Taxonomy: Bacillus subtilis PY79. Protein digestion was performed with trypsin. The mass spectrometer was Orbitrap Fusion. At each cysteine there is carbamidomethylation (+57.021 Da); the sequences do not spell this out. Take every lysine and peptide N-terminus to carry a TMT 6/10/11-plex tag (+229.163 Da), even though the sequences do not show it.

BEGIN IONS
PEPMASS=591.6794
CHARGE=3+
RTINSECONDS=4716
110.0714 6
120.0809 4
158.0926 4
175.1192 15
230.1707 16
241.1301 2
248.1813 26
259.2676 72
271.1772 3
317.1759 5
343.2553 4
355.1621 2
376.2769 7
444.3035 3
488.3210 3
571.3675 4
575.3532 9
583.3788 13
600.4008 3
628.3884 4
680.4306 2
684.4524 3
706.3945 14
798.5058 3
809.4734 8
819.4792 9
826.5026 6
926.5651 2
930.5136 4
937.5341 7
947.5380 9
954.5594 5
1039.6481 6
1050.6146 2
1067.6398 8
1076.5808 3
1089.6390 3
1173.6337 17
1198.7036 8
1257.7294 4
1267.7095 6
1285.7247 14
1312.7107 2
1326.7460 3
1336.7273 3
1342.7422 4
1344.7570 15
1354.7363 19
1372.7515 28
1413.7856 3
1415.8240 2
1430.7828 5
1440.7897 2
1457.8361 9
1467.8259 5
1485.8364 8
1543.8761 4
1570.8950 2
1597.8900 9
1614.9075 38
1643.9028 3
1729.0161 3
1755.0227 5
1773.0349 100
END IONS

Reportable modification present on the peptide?
Negative.

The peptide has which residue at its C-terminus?
Arginine, i.e. R.

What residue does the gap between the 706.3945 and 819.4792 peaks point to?
The residue matching the gap of 113.0847 is leucine or isoleucine (L/I), residue mass 113.0841.

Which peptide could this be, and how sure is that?
ITRPEQLMSSLLR, probability 99%

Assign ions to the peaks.
175.1192 y1+
488.3210 y4+
575.3532 y5+
706.3945 y6+
819.4792 y7+
947.5380 y8+
1076.5808 y9+
1173.6337 y10+
1430.7828 y12+
343.2553 b1+
444.3035 b2+
600.4008 b3+
826.5026 b5+
954.5594 b6+
1067.6398 b7+
1285.7247 b9+
1372.7515 b10+
1485.8364 b11+
158.0926 y1-NH3+
271.1772 y2-NH3+
930.5136 y8-NH3+
1312.7107 y11-NH3+
583.3788 b3-NH3+
680.4306 b4-NH3+
809.4734 b5-NH3+
937.5341 b6-NH3+
1050.6146 b7-NH3+
1267.7095 b9-H2O+
1354.7363 b10-H2O+
1467.8259 b11-H2O+
798.5058 a5+
926.5651 a6+
1039.6481 a7+
1257.7294 a9+
1344.7570 a10+
1457.8361 a11+
1773.0349 p+
355.1621 internal PEQ
230.1707 tag ion

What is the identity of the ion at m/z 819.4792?
m/z 819.4792 is labelled y7+, which refers to the last 7 residues (LMSSLLR), charge 1+.

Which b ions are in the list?
b1, b2, b3, b5, b6, b7, b9, b10 and b11.

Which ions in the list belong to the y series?
y1, y4, y5, y6, y7, y8, y9, y10 and y12.

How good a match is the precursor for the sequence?
With a calculated m/z of 591.6800, the error comes to -1.0 ppm.